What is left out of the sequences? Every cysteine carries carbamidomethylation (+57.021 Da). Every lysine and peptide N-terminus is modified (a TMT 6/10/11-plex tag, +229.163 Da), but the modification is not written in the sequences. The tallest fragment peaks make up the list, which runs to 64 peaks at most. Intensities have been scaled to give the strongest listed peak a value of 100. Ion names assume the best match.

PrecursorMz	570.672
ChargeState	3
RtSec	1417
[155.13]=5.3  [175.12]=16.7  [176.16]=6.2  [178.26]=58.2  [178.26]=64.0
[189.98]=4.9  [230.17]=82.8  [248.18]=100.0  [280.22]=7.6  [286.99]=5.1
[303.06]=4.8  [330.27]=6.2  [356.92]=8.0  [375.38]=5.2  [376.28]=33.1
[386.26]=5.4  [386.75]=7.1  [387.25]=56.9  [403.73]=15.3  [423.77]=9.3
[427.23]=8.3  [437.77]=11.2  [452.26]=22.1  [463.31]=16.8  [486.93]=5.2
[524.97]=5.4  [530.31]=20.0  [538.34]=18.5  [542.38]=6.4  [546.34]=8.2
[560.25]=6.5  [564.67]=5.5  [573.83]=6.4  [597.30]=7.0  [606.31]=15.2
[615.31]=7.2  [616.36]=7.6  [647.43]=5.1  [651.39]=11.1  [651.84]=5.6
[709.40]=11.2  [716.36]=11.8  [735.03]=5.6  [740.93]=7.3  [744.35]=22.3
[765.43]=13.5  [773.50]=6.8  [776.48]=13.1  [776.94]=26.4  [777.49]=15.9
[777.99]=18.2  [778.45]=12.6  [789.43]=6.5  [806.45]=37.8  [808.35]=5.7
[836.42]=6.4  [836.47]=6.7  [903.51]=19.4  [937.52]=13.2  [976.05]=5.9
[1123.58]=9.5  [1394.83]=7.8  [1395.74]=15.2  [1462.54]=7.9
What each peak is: 376.28 = y1 +K, 463.31 = y2 +S, 651.39 = y4 +ST, 765.43 = y5 +N, 836.47 = y6 +A, 937.52 = y7 +T, 1123.58 = y9 +AD, 773.50 = b3 +KAD, 387.25 = b3 2+, 437.77 = b4 2+ +T, 530.31 = b6 2+ +AN, 573.83 = b7 2+ +S, 564.67 = p-H2O 3+, 230.17 = whole tag
First choice: KADTANSTSK
How sure: near certain
PTMs: only the fixed ones
Elemental formula: C64[13C]12H131N16[15N]3O24
Theoretical neutral mass: 1708.9928 Da
Precursor neutral mass: 1708.994 Da
Residues whose order the peaks leave open: A2-D3

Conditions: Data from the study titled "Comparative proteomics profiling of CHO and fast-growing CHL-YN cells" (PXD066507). The sample derives from Cricetulus griseus. Experimental condition: tmt channels: CHO-K1-IgG cells, CHL-YN-IgG cells, lung tissue (triplicates); fraction: 12. Proteins were cut into peptides with trypsin. Instrument: Orbitrap Fusion Lumos, HCD.